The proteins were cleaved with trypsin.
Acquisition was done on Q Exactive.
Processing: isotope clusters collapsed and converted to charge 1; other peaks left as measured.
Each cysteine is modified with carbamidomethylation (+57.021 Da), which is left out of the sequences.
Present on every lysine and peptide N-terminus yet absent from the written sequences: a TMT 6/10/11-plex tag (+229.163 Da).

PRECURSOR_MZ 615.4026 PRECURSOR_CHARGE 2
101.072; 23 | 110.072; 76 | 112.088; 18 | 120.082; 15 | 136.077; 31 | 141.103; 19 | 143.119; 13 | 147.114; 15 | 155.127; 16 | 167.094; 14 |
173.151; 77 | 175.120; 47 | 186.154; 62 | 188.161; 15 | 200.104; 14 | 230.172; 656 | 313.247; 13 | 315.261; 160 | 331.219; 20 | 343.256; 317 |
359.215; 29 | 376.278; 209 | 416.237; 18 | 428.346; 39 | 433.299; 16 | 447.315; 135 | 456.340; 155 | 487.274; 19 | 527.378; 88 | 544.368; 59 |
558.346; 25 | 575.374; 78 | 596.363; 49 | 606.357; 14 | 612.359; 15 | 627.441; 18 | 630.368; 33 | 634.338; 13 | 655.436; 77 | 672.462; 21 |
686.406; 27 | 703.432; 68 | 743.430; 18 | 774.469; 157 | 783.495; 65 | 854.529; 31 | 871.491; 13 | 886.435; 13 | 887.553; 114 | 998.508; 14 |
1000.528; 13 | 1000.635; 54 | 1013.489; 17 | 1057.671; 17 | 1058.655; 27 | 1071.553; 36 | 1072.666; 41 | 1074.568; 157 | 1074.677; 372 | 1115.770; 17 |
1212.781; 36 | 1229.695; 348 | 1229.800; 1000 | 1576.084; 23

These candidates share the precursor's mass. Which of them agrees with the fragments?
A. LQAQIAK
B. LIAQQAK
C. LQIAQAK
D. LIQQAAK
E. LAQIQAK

Candidate B: LIAQQAK.

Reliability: firm
Ions assigned:
ion	m/z
imm. Q	101.072
cleaved tag	230.172
a1	315.261
b1	343.256
y1	376.278
a2	428.346
y2	447.315
b2	456.340
b3	527.378
y3-17	558.346
y3	575.374
a4	627.441
b4	655.436
y4-17	686.406
y4	703.432
y5	774.469
b5	783.495
b6	854.529
y6	887.553
p	1229.800